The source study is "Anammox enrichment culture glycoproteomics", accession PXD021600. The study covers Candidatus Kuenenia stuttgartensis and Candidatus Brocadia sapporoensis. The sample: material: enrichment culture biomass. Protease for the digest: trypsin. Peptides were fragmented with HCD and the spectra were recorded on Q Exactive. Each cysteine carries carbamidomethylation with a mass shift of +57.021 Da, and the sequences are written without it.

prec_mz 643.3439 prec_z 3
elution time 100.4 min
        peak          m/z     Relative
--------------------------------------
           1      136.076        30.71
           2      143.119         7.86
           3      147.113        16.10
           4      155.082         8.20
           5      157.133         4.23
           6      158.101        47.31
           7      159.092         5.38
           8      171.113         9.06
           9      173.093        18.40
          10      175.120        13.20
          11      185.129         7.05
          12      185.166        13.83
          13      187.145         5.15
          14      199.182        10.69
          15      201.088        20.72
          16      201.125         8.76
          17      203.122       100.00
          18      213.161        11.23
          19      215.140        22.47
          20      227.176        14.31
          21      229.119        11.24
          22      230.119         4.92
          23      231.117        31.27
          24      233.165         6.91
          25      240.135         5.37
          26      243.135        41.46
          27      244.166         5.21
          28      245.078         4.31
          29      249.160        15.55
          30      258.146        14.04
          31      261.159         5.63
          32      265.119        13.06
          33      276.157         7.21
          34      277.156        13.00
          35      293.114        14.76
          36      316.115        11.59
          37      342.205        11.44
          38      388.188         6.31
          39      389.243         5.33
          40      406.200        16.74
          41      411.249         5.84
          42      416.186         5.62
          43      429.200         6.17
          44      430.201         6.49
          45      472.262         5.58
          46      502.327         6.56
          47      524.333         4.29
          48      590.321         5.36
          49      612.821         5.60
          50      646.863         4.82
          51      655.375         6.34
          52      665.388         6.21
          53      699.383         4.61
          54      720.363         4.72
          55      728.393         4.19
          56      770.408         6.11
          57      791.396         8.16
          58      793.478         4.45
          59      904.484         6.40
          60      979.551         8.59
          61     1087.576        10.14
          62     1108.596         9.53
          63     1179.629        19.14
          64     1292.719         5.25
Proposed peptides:
* MVIEYLAEADKYLIEK (0.99)
Modified residues: none; Molecular formula: C89H142N18O27S; Calculated mass: 1927.0013 Da; Error: +4.5 ppm; Explained intensity: 42%; Protein: SPFH domain / Band 7 family protein (KsCSTR_06140, Q1PZW5); Position in protein: 264-279; Organism: Kuenenia stuttgartiensis; Measured neutral mass: 1927.010 Da; Residues whose order the peaks leave open: M1-V2, I3-E4, A9-D10
Interpreted peaks: 136.076 [imm Y], 147.113 [y1+], 203.122 [a2+], 231.117 [b2+], 258.146 [y2-H2O+], 276.157 [y2+], 316.115 [EAD internal], 342.205 [VIE internal], 388.188 [IEY-H2O internal], 389.243 [y3+], 406.200 [IEY internal], 502.327 [y4+], 590.321 [y10++], 646.863 [y11++], 665.388 [y5+], 728.393 [y12++], 793.478 [y6+], 979.551 [y8+], 1108.596 [y9+], 1179.629 [y10+], 1292.719 [y11+]